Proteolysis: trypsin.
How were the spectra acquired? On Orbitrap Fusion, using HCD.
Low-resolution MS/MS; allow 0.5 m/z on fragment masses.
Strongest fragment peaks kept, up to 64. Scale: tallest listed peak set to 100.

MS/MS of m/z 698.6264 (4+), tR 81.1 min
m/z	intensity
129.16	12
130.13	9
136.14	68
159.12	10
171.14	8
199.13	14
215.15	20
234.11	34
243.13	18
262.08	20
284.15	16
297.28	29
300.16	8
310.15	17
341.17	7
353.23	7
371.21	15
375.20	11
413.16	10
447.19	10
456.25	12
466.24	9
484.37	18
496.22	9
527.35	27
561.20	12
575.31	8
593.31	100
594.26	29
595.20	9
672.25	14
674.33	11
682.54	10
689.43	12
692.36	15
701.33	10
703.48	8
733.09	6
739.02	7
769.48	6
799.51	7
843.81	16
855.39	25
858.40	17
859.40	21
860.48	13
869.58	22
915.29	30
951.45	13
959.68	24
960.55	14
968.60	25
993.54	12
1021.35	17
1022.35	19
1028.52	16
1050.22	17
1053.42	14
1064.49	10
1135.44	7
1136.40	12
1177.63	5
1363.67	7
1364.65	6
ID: NFIDAIIKEK(carb)INPAGAPTYVPGEYK (confidence 20%); else NFIDAIIK(carb)EKINPAGAPTYVPGEYK (confidence 15%)
Same sequence; the site is what is uncertain.
Precursor neutral mass: 2790.476 Da
Annotated peaks (first sequence): y1-H2O at 129.16; Imm-Y at 136.14; a2 at 234.11; b2 at 262.08; y5++ at 297.28; y2 at 310.15; b3 at 375.20; y4 at 496.22; y9++ at 527.35; b5 at 561.20; y5-H2O at 575.31; y5 at 593.31; y5 isotope at 594.26; b6 at 674.33; y6 at 692.36; b7-H2O at 769.48; y7 at 855.39; y9 at 1053.42